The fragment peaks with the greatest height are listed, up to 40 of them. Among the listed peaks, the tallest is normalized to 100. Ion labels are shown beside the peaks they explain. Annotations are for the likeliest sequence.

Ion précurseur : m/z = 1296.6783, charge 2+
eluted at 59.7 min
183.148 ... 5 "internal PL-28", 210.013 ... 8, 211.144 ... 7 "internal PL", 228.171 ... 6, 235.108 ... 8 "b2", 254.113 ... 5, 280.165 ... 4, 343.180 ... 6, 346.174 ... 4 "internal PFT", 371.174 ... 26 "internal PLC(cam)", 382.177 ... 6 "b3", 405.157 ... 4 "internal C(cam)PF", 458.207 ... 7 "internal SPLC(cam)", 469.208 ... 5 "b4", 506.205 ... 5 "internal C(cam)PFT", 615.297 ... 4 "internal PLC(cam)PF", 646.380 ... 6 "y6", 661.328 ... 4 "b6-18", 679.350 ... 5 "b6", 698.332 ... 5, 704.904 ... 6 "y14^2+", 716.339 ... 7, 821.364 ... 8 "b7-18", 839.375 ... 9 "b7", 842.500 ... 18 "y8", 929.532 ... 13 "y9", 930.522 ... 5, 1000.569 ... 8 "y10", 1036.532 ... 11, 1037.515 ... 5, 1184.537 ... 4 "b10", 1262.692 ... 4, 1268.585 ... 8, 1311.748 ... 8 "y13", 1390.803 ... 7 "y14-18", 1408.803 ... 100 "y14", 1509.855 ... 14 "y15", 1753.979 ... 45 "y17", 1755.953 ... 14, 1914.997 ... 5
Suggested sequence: SFFSPLC(cam)PFTPPTLASPVSADLLK
Assignment confidence: firm
Mods: carbamidomethylation on C7; Elemental formula: C122H186N26O34S; Calculated monoisotopic mass: 2591.3345 Da; From protein: Cytochrome b5 family heme/steroid binding domain-containing protein (TGGT1_313580, S7W282); Order not fixed by the main ion series: S1-F2, P5-L6, P8-F9, P12-L14, P17-V18, S19-K24

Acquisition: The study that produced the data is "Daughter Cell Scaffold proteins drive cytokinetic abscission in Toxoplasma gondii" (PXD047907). In terms of species, the sample is from Toxoplasma gondii GT1. The sample: material: tachyzoites. The enzyme used for digestion was trypsin. Instrument for these spectra: Q Exactive.